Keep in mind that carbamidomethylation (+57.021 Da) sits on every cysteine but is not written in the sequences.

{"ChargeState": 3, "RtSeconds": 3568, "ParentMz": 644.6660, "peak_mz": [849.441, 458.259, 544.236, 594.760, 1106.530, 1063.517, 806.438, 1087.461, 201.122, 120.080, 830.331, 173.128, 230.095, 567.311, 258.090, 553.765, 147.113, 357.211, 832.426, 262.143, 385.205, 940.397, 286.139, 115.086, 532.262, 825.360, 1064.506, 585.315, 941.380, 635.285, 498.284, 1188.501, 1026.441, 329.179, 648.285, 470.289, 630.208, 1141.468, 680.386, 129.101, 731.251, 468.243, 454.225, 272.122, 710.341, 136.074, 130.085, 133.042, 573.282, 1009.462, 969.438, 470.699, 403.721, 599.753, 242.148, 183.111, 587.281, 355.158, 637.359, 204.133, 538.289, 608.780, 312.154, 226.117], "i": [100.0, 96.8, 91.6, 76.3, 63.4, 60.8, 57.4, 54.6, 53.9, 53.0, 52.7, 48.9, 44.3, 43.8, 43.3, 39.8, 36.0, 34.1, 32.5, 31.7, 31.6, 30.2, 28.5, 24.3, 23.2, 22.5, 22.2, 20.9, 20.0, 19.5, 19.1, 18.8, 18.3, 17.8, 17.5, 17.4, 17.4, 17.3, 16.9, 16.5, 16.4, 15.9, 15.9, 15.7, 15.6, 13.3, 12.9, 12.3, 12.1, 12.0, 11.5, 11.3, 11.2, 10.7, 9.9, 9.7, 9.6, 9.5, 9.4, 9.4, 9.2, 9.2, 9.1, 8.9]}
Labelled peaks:
147.113	y_1 +K
204.133	y_2 +G
538.289	y_4 +K[+43.0058]Y
637.359	y_5 +V
849.441	y_7 +PD
1009.462	y_8 +C
1106.530	y_9 +P
553.765	y_9(2+)
286.139	b_3 +LGD
385.205	b_4 +V
498.284	b_5 +I
585.315	b_6 +S
129.101	y_1-H2O
130.085	y_1-NH3
832.426	y_7-NH3
608.780	y_10-H2O(2+)
567.311	b_6-H2O
680.386	b_7-H2O
357.211	a_4
272.122	internal GDV
312.154	internal PDV
329.179	internal SIQ
133.042	imm(C(cam))
136.074	imm(Y)
Peptide call: LGDVISIQPCPDVK[+43.0058]YGK (strong)
PTMs: carbamylation on K14 | Precursor mass error: -3.1 ppm | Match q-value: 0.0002 | Source protein: Transitional endoplasmic reticulum ATPase (VCP, P55072) | Protein positions: 96-112 | Order not shown by the fragments: L1-D3, I7-Q8, P11-D12, K14-Y15

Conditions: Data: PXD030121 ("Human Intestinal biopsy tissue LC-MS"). Species of origin: Homo sapiens. Conditions of this sample: material: colon biopsy tissue; clinical group: severe ulcerative colitis; treatment: none (no infliximab history). Proteins were digested with trypsin. Data were collected with HCD fragmentation on Orbitrap Exploris 480.